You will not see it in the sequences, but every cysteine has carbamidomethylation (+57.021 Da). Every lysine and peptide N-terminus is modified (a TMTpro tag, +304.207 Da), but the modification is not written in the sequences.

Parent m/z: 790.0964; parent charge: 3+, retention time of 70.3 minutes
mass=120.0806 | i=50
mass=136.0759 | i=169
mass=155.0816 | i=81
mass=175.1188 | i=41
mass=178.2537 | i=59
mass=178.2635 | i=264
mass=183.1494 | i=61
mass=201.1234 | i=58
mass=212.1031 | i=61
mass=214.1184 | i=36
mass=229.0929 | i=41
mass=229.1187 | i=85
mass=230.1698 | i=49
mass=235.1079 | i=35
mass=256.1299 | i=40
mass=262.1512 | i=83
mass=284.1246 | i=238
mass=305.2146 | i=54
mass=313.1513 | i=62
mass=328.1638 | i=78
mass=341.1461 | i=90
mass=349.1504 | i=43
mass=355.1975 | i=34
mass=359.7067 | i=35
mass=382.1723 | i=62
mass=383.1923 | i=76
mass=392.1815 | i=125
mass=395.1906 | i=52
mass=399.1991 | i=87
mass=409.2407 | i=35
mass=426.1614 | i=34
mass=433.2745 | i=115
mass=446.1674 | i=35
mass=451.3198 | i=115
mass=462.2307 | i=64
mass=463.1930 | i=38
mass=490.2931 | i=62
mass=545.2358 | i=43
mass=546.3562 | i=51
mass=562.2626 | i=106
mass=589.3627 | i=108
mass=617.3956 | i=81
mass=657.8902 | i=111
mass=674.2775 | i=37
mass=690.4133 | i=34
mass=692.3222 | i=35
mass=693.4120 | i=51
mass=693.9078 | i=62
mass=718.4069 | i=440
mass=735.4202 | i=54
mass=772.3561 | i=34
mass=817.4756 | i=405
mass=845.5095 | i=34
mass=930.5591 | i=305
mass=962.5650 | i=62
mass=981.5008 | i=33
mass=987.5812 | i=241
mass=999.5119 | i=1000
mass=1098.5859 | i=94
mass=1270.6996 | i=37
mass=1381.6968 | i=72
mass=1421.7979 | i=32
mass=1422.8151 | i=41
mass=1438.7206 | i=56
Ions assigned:
175.1188,y1
262.1512,y2
462.2307,y4
692.3222,y6
395.1906,y7 2+
999.5119,y9
1098.5859,y10
1381.6968,y13
1438.7206,y14
433.2745,b1
490.2931,b2
589.3627,b3
718.4069,b4
817.4756,b5
930.5591,b6
987.5812,b7
1270.6996,b10
981.5008,y9-H2O
690.4133,a4
155.0816,internal GP
201.1234,internal VE-CO
212.1031,internal GPG
229.1187,internal VE
284.1246,internal PGQ(+0.98)
341.1461,internal GPGQ(+0.98)
383.1923,internal PGQ(+0.98)V
305.2146,whole tag
Best candidate: QGVEVLGPGQ(+0.98)VPLPTEAESR
How sure: 95%
Not ruled out: nothing close
Calculated monoisotopic mass: 2367.2606 Da | Explained intensity: 63% | Bond coverage: 14 of 19 | Protein's organism: Mus musculus | Observed mass: 2367.267 Da | Stretches of unproven order: P8-Q10, P12-L13, T15-E16, A17-E18

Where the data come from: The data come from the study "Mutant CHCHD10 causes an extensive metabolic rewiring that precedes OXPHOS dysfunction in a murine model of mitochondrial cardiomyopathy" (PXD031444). Species: Mus musculus. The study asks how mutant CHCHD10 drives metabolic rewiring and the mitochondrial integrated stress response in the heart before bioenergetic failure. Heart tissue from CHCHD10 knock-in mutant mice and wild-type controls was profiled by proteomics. Conditions of this sample: material: heart. Proteolytic enzyme: trypsin. MS instrument: Orbitrap Fusion Lumos | fragmentation: HCD.